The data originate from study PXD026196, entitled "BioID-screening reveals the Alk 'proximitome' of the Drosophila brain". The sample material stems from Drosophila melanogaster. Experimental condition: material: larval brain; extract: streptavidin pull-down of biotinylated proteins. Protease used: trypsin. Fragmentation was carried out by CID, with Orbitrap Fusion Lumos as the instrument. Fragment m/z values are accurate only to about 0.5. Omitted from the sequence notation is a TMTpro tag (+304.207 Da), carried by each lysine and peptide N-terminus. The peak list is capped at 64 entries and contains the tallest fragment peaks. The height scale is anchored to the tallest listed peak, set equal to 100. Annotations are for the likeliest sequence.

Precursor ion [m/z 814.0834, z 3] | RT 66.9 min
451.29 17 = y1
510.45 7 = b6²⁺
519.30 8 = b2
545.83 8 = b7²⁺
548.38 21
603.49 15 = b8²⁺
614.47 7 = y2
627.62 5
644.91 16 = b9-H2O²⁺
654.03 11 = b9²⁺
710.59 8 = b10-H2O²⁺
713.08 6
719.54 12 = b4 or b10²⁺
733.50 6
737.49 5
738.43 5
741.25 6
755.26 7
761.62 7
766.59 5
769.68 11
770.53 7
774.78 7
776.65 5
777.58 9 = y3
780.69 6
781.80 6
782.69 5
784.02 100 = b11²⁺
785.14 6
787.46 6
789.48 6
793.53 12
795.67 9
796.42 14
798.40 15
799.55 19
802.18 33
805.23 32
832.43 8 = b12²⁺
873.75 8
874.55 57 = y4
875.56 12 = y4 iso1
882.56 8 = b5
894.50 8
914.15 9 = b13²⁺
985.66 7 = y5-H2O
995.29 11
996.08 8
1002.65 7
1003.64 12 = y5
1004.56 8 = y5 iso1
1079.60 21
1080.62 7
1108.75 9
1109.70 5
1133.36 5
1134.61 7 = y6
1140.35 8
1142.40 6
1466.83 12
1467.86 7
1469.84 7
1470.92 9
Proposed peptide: DVSIYHADTMEPYYK, near certain
Modifications: only the fixed ones
Formula: C99[13C]14H168N20[15N]4O33S
Calculated monoisotopic mass: 2439.2277 Da
Error: +0.3 ppm
Bond coverage: 11 of 14
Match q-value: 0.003
From protein: Larval serum protein 1 beta chain (Lsp1beta, P11996)
Protein positions: 750-764
Species: Drosophila melanogaster
Measured neutral mass: 2439.228 Da
Residues whose order the peaks leave open: D1-V2, S3-Y5